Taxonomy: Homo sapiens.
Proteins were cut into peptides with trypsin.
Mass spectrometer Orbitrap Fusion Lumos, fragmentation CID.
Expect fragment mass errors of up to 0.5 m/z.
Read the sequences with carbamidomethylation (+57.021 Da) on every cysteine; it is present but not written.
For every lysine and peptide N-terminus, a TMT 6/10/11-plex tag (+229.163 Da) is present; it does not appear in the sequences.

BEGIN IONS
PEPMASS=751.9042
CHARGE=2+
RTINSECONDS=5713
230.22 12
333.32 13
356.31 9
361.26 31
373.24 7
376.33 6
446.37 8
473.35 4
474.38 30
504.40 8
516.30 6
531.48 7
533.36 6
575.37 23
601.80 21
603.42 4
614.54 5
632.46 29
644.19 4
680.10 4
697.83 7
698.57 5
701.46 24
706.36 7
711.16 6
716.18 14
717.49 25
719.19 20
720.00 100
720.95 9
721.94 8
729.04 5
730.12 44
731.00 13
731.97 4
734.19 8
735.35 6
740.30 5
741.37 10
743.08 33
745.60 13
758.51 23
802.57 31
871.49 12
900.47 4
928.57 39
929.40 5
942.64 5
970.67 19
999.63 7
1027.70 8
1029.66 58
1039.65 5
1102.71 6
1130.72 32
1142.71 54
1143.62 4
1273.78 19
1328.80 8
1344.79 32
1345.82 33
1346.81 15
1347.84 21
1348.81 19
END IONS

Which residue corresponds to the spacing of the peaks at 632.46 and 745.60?
Here the gap is 113.14, a match for leucine or isoleucine (L/I) with its residue mass of 113.08.

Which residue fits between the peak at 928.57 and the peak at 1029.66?
Gap of 101.09 observed, consistent with residue mass 101.05 for threonine (T).

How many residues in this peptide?
It contains 12 residues.

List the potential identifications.
MLTGLGPACPTR
Chance of being right: 0.99

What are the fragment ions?
333.32 a1+; 356.31 y3-NH3+; 361.26 b1+; 373.24 y3+; 446.37 a2+; 474.38 b2+; 516.30 y4-NH3+; 533.36 y4+; 575.37 b3+; 614.54 b4-H2O+; 632.46 b4+; 701.46 y6+; 717.49 a5+; 741.37 y7-NH3+; 743.08 p-H2O++; 745.60 b5+; 758.51 y7+; 802.57 b6+; 871.49 y8+; 928.57 y9+; 929.40 y9+ iso1; 942.64 a8+; 970.67 b8+; 1029.66 y10+; 1102.71 a9+; 1130.72 b9+; 1142.71 y11+; 1143.62 y11+ iso1; 1328.80 b11+

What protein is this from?
Microtubule-associated protein 1A (MAP1A, P78559), residues 1975 to 1986.